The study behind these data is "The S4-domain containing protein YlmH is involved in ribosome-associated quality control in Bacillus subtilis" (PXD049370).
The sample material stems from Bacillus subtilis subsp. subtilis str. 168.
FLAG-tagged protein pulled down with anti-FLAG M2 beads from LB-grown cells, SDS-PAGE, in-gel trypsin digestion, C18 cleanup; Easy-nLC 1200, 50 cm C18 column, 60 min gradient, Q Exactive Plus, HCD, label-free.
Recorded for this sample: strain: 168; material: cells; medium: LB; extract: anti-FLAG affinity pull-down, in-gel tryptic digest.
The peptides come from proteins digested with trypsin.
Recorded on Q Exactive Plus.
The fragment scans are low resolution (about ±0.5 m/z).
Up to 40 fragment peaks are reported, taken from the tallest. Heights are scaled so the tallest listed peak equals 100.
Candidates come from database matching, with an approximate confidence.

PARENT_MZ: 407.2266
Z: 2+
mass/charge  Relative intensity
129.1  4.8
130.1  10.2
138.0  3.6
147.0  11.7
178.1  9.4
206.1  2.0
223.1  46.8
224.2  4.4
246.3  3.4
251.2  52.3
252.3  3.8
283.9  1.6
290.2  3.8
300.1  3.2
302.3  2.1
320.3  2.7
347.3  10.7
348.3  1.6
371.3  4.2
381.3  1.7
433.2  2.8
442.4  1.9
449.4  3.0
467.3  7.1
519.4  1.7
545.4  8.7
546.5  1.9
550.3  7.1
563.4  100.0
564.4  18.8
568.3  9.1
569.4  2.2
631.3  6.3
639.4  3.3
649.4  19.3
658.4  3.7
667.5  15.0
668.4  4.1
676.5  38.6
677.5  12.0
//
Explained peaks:
147.0 → y1 +K
246.3 → y2 +V
347.3 → y3 +T
563.4 → y5 +SE
676.5 → y6 +I
251.2 → b2 +HI
467.3 → b4 +SE
568.3 → b5 +T
667.5 → b6 +V
130.1 → y1-NH3
545.4 → y5-H2O
658.4 → y6-H2O
320.3 → b3-H2O
449.4 → b4-H2O
550.3 → b5-H2O
649.4 → b6-H2O
223.1 → a2
639.4 → a6
546.5 → y5-H2O 13C
564.4 → y5 13C
569.4 → b5 13C
668.4 → b6 13C
677.5 → y6 13C
First choice: HISETVK
Chance of being right: 99%
Lower-ranked matches: none close
Modified residues: none | Theoretical neutral mass: 812.4392 Da | Precursor mass error: -0.7 ppm | Matched intensity: 87% | Bonds covered: 5 of 6 | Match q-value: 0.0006 | Order not shown by the fragments: S3-E4